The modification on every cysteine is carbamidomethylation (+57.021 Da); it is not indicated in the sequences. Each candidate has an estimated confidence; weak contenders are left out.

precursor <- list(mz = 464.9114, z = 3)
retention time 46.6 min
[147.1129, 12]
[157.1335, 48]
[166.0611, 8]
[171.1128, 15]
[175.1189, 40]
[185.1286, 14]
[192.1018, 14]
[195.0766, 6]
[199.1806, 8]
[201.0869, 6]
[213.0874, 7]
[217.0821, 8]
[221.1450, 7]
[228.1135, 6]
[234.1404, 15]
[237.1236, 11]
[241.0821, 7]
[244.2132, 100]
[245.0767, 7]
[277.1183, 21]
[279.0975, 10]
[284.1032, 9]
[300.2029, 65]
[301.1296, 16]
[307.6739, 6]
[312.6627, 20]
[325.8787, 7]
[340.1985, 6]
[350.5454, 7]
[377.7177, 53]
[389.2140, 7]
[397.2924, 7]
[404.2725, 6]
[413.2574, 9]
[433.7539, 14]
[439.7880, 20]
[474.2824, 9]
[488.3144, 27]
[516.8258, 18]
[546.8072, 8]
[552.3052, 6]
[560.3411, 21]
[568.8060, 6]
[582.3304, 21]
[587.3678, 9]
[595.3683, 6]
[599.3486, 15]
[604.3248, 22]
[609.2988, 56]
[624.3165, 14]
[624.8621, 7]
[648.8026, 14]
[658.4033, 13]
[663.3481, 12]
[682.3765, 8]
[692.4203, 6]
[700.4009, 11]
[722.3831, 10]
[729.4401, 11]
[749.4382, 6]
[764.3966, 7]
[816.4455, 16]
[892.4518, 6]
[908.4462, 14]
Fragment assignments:
175.1189 → y(1) +R
474.2824 → y(3) +LW
587.3678 → y(4) +I
658.4033 → y(5) +A
729.4401 → y(6) +A
433.7539 → y(7) 2+ +H
301.1296 → b(2) +YH
Candidate: YHPEHAAILWR
ID confidence: high, 90%
Chemical formula: C66H93N19O15
Calculated mass: 1391.7099 Da
Explained intensity: 11%
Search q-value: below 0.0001

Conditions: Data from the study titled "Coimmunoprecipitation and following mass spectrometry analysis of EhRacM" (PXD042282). The sample derives from Entamoeba histolytica HM-1:IMSS. Digestion protease: trypsin. Which instrument? Orbitrap Fusion Lumos.